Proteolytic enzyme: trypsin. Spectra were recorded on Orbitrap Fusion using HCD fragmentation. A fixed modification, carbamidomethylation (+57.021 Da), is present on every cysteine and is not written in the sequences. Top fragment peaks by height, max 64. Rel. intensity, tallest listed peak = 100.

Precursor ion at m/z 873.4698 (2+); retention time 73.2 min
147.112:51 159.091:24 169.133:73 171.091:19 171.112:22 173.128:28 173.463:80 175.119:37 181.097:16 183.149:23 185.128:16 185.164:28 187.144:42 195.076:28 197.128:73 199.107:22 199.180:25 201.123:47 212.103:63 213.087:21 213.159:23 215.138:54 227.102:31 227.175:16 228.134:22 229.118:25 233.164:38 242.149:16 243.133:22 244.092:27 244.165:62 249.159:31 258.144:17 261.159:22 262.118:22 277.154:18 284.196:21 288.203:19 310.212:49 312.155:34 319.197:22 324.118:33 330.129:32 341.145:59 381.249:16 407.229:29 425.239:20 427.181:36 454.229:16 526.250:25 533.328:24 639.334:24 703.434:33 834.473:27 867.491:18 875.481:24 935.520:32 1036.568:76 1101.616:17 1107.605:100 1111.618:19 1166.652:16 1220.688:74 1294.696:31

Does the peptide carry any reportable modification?
Negative.

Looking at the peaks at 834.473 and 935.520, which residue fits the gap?
The observed gap, 101.047, agrees with the residue mass of threonine (T), 101.048.

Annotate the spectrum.
mz,ion
147.11,y1
284.20,int(VLA)
310.21,int(PVL)
312.16,int(DPV)
319.20,y3
330.13,b3
381.25,int(PVLA)
425.24,int(DPVL)
427.18,b4
526.25,b5
533.33,y5
639.33,b6
703.43,y7
834.47,y8
935.52,y9
1036.57,y10
1107.61,y11
1220.69,y12

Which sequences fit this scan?
1. VDDPVLATTMGLTLATK [99%]

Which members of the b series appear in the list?
b3, b4, b5 and b6.

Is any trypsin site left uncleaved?
The peptide contains none.

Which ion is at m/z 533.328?
Assignment for m/z 533.328: y5, i.e. the last 5 residues (TLATK), charge 1+.